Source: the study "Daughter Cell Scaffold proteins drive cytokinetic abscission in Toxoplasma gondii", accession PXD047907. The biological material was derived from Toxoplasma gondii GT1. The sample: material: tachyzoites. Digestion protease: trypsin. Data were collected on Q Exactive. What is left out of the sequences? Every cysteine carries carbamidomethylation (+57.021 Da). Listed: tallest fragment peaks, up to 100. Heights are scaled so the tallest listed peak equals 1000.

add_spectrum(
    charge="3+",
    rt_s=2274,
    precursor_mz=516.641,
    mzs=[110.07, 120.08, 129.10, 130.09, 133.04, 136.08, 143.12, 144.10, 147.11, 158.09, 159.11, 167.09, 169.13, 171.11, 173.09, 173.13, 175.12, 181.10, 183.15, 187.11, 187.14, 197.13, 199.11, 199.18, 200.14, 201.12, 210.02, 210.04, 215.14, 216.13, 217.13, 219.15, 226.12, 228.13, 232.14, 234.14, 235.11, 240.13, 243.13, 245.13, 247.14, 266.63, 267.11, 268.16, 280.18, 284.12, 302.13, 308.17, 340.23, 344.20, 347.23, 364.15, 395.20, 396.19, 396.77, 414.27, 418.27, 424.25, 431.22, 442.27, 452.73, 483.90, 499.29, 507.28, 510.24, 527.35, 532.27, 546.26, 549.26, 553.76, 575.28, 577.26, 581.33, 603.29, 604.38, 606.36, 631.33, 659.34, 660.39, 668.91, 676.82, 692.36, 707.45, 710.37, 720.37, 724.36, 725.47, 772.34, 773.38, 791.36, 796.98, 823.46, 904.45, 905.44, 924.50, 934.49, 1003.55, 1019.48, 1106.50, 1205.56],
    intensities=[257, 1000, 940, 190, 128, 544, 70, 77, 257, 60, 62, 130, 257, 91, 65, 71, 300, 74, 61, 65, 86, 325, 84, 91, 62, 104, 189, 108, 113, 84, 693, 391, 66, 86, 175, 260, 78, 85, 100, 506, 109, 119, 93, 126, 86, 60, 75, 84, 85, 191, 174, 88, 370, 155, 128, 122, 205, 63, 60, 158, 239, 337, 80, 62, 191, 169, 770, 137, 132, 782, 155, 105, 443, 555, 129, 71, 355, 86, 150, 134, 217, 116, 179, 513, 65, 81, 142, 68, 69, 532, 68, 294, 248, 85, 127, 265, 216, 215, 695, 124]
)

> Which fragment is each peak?
147.11	y1
234.14	y2
347.23	y3
418.27	y4
581.33	y5
710.37	y6
823.46	y7
924.50	y8
414.27	b4
527.35	b5
129.10	y1-H2O
130.09	y1-NH3
216.13	y2-H2O
201.12	y4-NH3++
692.36	y6-H2O
1003.55	y9-H2O
707.45	b7-H2O
136.08	immonium Y

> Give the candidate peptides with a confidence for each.
IKATLPTLEYALSK - very strong
Probably mixed in: VPFVSDLCVHYGR, charge 3, m/z 516.93; its peaks: y1 175.12, b2 197.13, y2 232.14, b3 344.20, y3 395.20, y4 532.27, y5 631.33, y6 791.36, y7 904.45, y8 1019.48, y9 1106.50